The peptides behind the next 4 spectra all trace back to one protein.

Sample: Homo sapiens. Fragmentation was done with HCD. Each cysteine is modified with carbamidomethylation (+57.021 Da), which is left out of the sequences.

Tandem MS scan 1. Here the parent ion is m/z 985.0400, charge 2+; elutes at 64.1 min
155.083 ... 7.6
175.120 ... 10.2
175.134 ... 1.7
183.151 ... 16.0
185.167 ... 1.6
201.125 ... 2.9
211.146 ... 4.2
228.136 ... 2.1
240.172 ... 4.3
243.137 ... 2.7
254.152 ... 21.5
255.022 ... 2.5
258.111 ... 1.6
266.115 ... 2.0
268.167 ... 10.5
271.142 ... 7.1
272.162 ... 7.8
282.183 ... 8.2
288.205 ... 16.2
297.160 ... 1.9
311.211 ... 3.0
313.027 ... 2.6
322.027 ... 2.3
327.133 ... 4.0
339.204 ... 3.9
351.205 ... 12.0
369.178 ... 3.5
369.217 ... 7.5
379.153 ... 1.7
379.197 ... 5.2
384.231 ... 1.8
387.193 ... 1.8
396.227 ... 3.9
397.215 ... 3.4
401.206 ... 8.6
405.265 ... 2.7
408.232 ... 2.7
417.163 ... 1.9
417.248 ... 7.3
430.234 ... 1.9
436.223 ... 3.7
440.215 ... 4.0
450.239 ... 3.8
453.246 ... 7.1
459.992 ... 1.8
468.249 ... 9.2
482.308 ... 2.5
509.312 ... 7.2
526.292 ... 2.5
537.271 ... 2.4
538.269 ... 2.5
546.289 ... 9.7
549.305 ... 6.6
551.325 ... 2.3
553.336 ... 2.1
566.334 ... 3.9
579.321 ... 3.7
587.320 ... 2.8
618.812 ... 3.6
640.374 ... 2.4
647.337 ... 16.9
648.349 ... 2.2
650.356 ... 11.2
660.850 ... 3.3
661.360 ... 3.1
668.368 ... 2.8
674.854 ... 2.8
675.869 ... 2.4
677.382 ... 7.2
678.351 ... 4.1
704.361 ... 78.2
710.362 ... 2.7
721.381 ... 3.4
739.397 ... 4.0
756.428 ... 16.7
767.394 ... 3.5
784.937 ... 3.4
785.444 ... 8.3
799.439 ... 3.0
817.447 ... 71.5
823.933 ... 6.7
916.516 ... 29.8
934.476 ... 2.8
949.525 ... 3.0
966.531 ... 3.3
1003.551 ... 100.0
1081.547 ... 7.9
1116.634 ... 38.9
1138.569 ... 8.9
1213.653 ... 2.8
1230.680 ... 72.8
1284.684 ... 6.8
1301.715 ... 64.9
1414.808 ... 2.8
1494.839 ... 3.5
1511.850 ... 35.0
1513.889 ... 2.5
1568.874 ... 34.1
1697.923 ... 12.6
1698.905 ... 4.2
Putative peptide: ASIEGPIANLSVLGTEELR
Match probability: 99%
Could also be: none in contention
Labelled peaks: y9 = 1003.551; y6 = 704.361; y11 = 1230.680; y7 = 817.447; y12 = 1301.715; y10 = 1116.634; y14 = 1511.850; y15 = 1568.874; y8 = 916.516; b3-H2O = 254.152; y5 = 647.337; y14++ = 756.428; y2 = 288.205; PI-CO internal = 183.151; y16 = 1697.923; b7-H2O = 650.356; GPI internal = 268.167; y1 = 175.120; y4 = 546.289; b4 = 401.206; PIA internal = 282.183; b3 = 272.162; GP internal = 155.083; y3 = 417.248; PIANL internal = 509.312; y12-NH3 = 1284.684; PI internal = 211.146; b8 = 739.397; b5-H2O = 440.215; PIAN internal = 396.227; GPIA internal = 339.204; y14-NH3 = 1494.839; y15++ = 784.937; b10 = 966.531; y18++ = 949.525; y7-H2O = 799.439; SI internal = 201.125; y11-NH3 = 1213.653; y13 = 1414.808; b7 = 668.368; IE internal = 243.137; a7 = 640.374; b6-H2O = 537.271; NL internal = 228.136; GTEE internal = 417.163; SIEG internal = 387.193

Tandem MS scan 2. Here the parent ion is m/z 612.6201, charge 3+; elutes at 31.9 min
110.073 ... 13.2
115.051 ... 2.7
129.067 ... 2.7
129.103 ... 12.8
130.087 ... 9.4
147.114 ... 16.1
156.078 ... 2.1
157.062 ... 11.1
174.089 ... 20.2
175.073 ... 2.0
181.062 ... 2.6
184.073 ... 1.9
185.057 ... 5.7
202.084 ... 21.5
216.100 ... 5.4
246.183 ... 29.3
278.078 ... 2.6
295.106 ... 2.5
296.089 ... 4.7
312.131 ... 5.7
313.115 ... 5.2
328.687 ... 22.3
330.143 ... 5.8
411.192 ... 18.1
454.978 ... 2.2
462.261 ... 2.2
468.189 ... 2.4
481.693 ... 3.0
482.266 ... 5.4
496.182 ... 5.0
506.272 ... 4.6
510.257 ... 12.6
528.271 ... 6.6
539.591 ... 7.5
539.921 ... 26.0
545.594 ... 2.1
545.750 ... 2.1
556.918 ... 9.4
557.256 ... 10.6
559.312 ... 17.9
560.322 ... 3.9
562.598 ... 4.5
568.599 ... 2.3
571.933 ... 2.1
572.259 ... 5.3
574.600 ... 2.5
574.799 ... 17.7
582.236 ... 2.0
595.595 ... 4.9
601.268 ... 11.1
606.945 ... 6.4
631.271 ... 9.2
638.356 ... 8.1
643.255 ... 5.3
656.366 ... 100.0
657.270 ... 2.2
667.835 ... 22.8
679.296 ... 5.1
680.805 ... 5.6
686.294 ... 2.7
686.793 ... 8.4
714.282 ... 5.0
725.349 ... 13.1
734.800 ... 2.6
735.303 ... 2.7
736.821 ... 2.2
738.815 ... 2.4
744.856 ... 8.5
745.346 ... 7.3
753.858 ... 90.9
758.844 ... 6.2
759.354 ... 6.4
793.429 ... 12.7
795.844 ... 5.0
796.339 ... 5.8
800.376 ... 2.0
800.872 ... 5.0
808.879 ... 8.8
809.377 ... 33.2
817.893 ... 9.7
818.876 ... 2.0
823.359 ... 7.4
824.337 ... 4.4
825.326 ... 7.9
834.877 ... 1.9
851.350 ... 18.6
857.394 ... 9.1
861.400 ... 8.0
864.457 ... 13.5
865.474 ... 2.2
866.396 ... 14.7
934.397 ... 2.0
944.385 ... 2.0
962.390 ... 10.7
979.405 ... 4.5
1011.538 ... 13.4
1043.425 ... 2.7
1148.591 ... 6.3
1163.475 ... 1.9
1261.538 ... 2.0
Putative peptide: NSQGDGEHFAHPPSEVK
Match probability: 99%
Could also be: none in contention
Labelled peaks: y6 = 656.366; y14++ = 753.858; y15-NH3++ = 809.377; y2 = 246.183; y12++ = 667.835; y6++ = 328.687; b2 = 202.084; a2 = 174.089; PPSE internal = 411.192; y5 = 559.312; y10++ = 574.799; y1 = 147.114; y8 = 864.457; y9 = 1011.538; imm H = 110.073; y13++ = 725.349; y1-H2O = 129.103; y7 = 793.429; PPSEV internal = 510.257; y15++ = 817.893; y1-NH3 = 130.087; y15-H2O++ = 808.879; y14-H2O++ = 744.856; y6-H2O = 638.356; y16++ = 861.400; b8 = 825.326; y14-NH3++ = 745.346; prec-NH3+++ = 606.945; y10 = 1148.591; b15++ isotope = 796.339; b3 = 330.143; b3-H2O = 312.131; b2-NH3 = 185.057; SQ internal = 216.100; b3-NH3 = 313.115; b13-NH3++ = 679.296; b15++ = 795.844; y9++ = 506.272; b10 = 1043.425; y4 = 462.261; y15+++ = 545.594; b11-NH3++ = 582.236; b11-NH3 = 1163.475; b2-H2O = 184.073

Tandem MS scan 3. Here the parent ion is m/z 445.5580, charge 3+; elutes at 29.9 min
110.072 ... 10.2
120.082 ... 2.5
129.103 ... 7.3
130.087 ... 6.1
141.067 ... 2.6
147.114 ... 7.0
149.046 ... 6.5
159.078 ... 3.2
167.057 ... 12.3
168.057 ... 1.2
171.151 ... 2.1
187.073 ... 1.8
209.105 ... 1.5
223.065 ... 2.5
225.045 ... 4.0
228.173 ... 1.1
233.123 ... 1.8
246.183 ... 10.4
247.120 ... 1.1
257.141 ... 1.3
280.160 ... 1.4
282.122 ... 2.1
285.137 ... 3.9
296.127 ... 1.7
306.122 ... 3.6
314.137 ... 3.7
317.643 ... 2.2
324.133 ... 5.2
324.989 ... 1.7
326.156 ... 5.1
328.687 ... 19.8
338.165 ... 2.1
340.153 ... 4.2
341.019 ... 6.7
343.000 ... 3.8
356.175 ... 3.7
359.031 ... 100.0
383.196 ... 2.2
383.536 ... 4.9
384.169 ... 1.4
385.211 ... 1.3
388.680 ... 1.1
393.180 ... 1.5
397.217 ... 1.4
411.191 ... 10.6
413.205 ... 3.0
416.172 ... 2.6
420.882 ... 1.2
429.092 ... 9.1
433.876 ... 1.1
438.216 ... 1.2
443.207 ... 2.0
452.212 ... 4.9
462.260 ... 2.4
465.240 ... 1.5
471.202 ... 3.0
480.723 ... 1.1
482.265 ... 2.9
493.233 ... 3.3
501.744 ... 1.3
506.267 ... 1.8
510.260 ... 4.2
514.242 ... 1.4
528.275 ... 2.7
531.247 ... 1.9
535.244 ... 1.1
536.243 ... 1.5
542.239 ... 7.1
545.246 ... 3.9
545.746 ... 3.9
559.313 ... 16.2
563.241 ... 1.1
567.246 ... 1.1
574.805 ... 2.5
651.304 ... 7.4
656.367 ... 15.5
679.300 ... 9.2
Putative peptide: GEHFAHPPSEVK
Match probability: 99%
Could also be: none in contention
Labelled peaks: y6++ = 328.687; y5 = 559.313; y6 = 656.367; PPSE internal = 411.191; y2 = 246.183; imm H = 110.072; b6 = 679.300; a6 = 651.304; y1-H2O = 129.103; b5 = 542.239; y1 = 147.114; y1-NH3 = 130.087; b3 = 324.133; y10+++ = 383.536; b6++ = 340.153; PPSEV internal = 510.260; b10++ isotope = 545.746; b10++ = 545.246; HFA internal = 356.175; PSE internal = 314.137; b3-H2O = 306.122; HFAH internal = 493.233; a2 = 159.078; b4 = 471.202; PSEV internal = 413.205; imm F = 120.082; y10++ = 574.805; y4 = 462.260; a4 = 443.207; b2 = 187.073; y9++ = 506.267; PSE-H2O internal = 296.127; b10-H2O++ = 536.243; a5 = 514.242; y5++ = 280.160; y7++ = 397.217; y2-H2O = 228.173; b7++ = 388.680; b9++ = 480.723

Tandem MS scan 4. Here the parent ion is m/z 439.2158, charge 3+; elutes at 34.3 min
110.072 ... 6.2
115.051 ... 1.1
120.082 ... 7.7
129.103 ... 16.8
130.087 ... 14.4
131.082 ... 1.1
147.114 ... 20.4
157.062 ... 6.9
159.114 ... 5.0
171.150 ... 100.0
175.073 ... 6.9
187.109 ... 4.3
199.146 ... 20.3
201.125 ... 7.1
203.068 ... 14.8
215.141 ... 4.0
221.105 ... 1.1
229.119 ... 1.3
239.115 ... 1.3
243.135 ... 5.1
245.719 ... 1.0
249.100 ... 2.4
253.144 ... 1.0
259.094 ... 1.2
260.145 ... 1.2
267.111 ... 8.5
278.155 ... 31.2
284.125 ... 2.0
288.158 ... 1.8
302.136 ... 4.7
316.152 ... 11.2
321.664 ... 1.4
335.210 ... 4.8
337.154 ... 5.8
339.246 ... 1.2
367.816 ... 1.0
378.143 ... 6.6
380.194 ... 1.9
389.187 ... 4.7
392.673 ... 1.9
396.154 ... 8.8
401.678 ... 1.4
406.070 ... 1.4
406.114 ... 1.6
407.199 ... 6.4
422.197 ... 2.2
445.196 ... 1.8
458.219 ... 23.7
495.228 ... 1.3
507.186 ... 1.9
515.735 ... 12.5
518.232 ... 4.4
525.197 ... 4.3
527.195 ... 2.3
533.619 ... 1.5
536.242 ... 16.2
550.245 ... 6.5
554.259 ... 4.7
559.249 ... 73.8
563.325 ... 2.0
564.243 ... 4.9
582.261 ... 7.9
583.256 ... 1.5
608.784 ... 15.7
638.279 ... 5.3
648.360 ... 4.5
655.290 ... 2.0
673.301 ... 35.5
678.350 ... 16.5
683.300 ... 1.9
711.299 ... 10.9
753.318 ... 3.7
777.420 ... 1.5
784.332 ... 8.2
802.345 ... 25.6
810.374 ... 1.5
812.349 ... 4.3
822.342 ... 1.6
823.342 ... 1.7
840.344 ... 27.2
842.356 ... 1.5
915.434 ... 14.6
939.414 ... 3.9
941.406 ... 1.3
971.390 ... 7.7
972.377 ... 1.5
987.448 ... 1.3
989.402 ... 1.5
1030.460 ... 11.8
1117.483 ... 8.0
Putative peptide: VVSDLEHEEMK
Match probability: 99%
Could also be: none in contention
Labelled peaks: a2 = 171.150; y9++ = 559.249; y5 = 673.301; y2 = 278.155; y6 = 802.345; y7++ = 458.219; y1 = 147.114; b2 = 199.146; y1-H2O = 129.103; y4 = 536.242; y10++ = 608.784; SD internal = 203.068; y7 = 915.434; y1-NH3 = 130.087; y8++ = 515.735; y8 = 1030.460; SDL internal = 316.152; EHE internal = 396.154; EH internal = 267.111; y6-H2O = 784.332; y9 = 1117.483; DL-CO internal = 201.125; SD-CO internal = 175.073; EHE-H2O internal = 378.143; y9-H2O++ = 550.245; y3 = 407.199; imm H = 110.072; y5++ = 337.154; LE internal = 243.135; VS-CO internal = 159.114; VSD internal = 302.136; y3-H2O = 389.187; y4-H2O = 518.232; VS internal = 187.109; EHEE internal = 525.197; LE-CO internal = 215.141; EH-H2O internal = 249.100; HEEM internal = 527.195; VSD-H2O internal = 284.125; y5-H2O = 655.290; y6-H2O++ = 392.673; LEH internal = 380.194; SDLE internal = 445.196; y6++ = 401.678; DL internal = 229.119; EH-CO internal = 239.115; y2-H2O = 260.145; EE internal = 259.094

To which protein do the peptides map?
Cilia- and flagella-associated protein 36 (CFAP36, Q96G28).

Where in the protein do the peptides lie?
VVSDLEHEEMK (145-155), NSQGDGEHFAHPPSEVK (200-216), GEHFAHPPSEVK (205-216), ASIEGPIANLSVLGTEELR (252-270).

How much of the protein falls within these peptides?
Sequence coverage is 14% (47 of 342 residues).